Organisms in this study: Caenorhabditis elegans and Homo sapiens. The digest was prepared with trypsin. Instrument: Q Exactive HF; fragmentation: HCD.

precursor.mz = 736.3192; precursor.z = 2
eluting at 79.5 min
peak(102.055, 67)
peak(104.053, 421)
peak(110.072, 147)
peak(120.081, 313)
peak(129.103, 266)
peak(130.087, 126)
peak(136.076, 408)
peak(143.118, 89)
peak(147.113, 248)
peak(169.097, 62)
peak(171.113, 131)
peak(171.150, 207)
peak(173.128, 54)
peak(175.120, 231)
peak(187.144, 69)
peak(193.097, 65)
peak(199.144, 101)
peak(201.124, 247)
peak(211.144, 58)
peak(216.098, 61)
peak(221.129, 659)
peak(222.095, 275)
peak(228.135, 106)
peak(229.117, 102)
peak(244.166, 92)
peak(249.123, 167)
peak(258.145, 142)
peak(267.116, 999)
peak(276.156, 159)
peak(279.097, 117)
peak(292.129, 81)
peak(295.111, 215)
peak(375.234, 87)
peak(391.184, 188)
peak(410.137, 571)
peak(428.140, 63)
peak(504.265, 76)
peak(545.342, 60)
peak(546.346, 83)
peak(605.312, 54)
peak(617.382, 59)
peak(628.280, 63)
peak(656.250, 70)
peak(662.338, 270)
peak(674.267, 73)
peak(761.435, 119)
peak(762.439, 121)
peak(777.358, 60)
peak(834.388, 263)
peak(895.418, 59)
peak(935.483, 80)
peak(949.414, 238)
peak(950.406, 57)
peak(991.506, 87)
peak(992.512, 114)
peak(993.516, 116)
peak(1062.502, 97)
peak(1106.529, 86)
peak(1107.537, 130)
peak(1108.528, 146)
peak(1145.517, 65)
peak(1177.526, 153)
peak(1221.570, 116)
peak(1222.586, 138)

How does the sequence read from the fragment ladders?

The neutral mass calculated from the precursor m/z 736.3192 and charge 2+ is 1470.624 Da.

Take water plus a proton (19.018) as the start and read the y series from the C-terminus:
y1 147.113: +128.095 = K
y2 276.156: +129.043 = E
y3 391.184: +115.028 = D
y4 504.265: +113.081 = L/I
y5 605.312: +101.047 = T
y6 662.338: +57.026 = G
y7 777.358: +115.020 = a mass that would fit D
y8 834.388: +57.030 = G
y9 949.414: +115.026 = D
y10 1062.502: +113.088 = L/I
y11 1177.526: +115.024 = D
What remains between the final y ion and the whole peptide (MH+)? 294.11 = a gap that could be F + M(+15.99), or M + Y

Stepping through the b ions from the N-terminus, beginning from a proton (1.007):
b2 295.111: +294.104 = a gap that could be F + M(+15.99), or M + Y
b3 410.137: +115.026 = D

Putting the steps together: <gap 294.104>DLDG<gap 115.020>GTLDEK. This is not a full sequence. Each L may be isoleucine.

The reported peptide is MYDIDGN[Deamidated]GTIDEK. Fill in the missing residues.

MY weighs 294.104, for the gap of 294.104.
N[Deamidated] weighs 115.027, for the gap of 115.020.
Its calculated mass is 1470.618 Da, and the precursor gives 1470.624.

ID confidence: high
Fragment ions:
- y1, 147.11
- y2, 276.16
- y3, 391.18
- y4, 504.27
- y5, 605.31
- y6, 662.34
- y7, 777.36
- y8, 834.39
- y9, 949.41
- y10, 1062.50
- y11, 1177.53
- b2, 295.11
- b3, 410.14
- y1-18, 129.10
- y1-17, 130.09
- y2-18, 258.15
- a2, 267.12
- internal DI-28, 201.12
- internal DI, 229.12
- internal YD, 279.10
- E immonium, 102.06
- M immonium, 104.05
- Y immonium, 136.08